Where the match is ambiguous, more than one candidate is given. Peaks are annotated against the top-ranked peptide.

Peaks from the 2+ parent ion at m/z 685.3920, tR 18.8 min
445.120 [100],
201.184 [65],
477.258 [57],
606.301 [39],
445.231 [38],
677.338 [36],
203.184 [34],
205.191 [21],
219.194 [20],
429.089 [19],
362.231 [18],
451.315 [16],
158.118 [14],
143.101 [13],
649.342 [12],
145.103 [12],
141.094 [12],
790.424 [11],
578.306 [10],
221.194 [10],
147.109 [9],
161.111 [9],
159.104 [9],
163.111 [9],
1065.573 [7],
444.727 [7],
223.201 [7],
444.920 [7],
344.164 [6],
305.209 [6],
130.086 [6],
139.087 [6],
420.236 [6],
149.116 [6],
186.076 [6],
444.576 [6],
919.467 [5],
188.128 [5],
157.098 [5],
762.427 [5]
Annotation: [(305.209, "tag ion"), (362.231, "b1+"), (451.315, "y1+"), (477.258, "b2+"), (578.306, "a3+"), (606.301, "b3+"), (649.342, "a4+"), (677.338, "b4+"), (762.427, "a5+"), (790.424, "b5+"), (919.467, "b6+")]
Top candidate: (itraq8)-GDEALEK(itraq8)
Confidence: low
Alternatives: (itraq8)-GDEAIEK(itraq8) [low]
The sequence fits with Ile and with Leu.

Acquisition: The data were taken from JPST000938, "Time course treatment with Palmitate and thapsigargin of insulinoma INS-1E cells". The sample was obtained from Rattus rattus. Sample details: material: INS-1E insulinoma cells; strain: INS-1E. Proteins were proteolysed with trypsin. Tandem mass spectra were obtained on LTQ Orbitrap Velos by means of HCD fragmentation.